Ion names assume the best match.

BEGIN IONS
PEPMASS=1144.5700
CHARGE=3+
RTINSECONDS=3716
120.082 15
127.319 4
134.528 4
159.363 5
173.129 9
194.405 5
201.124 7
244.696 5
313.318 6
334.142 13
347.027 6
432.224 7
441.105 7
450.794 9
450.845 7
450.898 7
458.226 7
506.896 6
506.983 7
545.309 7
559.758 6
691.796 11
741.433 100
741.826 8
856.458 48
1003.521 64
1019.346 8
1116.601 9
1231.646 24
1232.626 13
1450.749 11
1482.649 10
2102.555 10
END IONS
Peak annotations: 432.224 -> y3, 545.309 -> y4, 741.433 -> y6, 856.458 -> y7, 1003.521 -> y8, 1116.601 -> y9, 1231.646 -> y10, 1232.626 -> b12, 173.129 -> int TV-CO, 201.124 -> int TV, 334.142 -> int FAD, 120.082 -> immonium F
Suggested sequence: PFIKTVGM(ox)VAGDEETYEVFADLFDPVIQER
Assignment confidence: 0.90
Competing matches: nothing close
Modified residues: oxidation on M8
Monoisotopic mass: 3430.6643 Da
Matched intensity: 68%
Protein match: Creatine kinase U-type, mitochondrial (CKMT1A, P12532)
Taxon: Homo sapiens
Measured neutral mass: 3430.688 Da
Stretches of unproven order: P1-D12, E13-A20, P25-V26, Q28-R30

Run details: The sample was sourced from Homo sapiens. The experiment used HCD for fragmentation.